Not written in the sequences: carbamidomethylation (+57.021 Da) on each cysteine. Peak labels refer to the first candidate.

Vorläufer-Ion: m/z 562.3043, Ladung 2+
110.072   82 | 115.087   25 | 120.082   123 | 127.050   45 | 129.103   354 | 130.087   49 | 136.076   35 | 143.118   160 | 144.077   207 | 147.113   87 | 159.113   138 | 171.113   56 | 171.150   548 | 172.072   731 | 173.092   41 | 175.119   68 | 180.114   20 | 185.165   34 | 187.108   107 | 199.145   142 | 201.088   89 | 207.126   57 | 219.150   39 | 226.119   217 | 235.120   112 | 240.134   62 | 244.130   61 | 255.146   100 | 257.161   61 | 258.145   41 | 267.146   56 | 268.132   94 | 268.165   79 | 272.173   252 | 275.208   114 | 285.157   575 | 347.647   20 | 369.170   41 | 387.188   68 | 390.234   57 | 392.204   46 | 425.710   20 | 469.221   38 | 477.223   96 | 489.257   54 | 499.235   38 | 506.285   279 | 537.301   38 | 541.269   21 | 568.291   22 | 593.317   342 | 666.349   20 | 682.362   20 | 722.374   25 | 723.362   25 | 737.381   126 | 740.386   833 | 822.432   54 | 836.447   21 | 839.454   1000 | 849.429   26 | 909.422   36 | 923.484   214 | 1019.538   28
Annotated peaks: H immonium = 110.072 | F immonium = 120.082 | internal-GI-CO = 143.118 | a_2 = 144.077 | internal-GI = 171.113 | b_2 = 172.072 | y_1 = 175.119 | internal-PH-CO = 207.126 | internal-PH = 235.120 | y_2-NH3 = 255.146 | a_3 = 257.161 | b_3-H2O = 267.146 | b_3-NH3 = 268.132 | y_2 = 272.173 | b_3 = 285.157 | y_3-NH3 = 392.204 | internal-FSPH = 469.221 | y_4-NH3 = 489.257 | y_4 = 506.285 | y_5 = 593.317 | y_6-H2O = 722.374 | y_6-NH3 = 723.362 | y_6 = 740.386 | y_7-NH3 = 822.432 | y_7 = 839.454
Match: NGIVFSPHPR (99%)
Mods: none
Error: +0.6 ppm
Share of listed intensity explained: 63%
Bonds covered: 7 of 9
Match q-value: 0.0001
From protein: Aldehyde-alcohol dehydrogenase (adhE, A0A0B7H3C5)
Residues: 132-141
Observed mass: 1122.594 Da
Looks chimeric with: VVSVAEFDKK (2+, m/z 561.32): y_1 = 147.113 | b_2 = 199.145 | y_2 = 275.208 | y_3 = 390.234 | y_4 = 537.301 | y_5 = 666.349 | y_6 = 737.381 | y_8 = 923.484

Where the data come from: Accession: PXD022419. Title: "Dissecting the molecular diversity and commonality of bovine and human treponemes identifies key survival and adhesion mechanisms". Experimental condition: material: cell pellet. The digesting enzyme was trypsin. Instrument: Q Exactive.